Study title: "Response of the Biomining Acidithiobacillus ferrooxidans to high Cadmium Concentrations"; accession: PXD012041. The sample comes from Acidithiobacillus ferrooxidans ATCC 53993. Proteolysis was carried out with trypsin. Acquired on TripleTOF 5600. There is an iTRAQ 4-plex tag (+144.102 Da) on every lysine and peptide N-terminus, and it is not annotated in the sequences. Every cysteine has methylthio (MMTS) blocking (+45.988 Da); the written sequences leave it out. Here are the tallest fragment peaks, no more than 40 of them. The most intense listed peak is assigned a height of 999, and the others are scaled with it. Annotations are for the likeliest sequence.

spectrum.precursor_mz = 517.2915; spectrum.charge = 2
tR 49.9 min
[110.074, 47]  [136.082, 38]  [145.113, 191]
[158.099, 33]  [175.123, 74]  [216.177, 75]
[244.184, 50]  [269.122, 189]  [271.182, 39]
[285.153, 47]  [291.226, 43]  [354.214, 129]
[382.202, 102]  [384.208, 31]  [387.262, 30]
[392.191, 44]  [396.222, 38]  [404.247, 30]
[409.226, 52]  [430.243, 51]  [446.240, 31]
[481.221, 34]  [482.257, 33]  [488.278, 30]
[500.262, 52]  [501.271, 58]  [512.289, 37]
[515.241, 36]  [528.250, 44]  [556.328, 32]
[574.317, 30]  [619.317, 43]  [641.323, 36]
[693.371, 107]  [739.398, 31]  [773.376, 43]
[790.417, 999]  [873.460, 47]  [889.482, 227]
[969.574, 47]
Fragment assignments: int. PGN at 269.122, int. GNI at 285.153, y3-NH3 at 392.191, y3 at 409.226, b4 at 512.289, y5-NH3 at 619.317, y6 at 693.371, y7 at 790.417
Best hit: VPGNIYAR
P(correct): 99%
Alternatives: n/a
PTMs: only the fixed ones
Molecular formula: C44[13C]3H76N13[15N]O12
Mass error: -14.9 ppm
Explained intensity: 46%
Bond coverage: 4 of 7
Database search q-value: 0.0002
Measured neutral mass: 1032.568 Da
Order not fixed by the main ion series: G3-N4, Y6-R8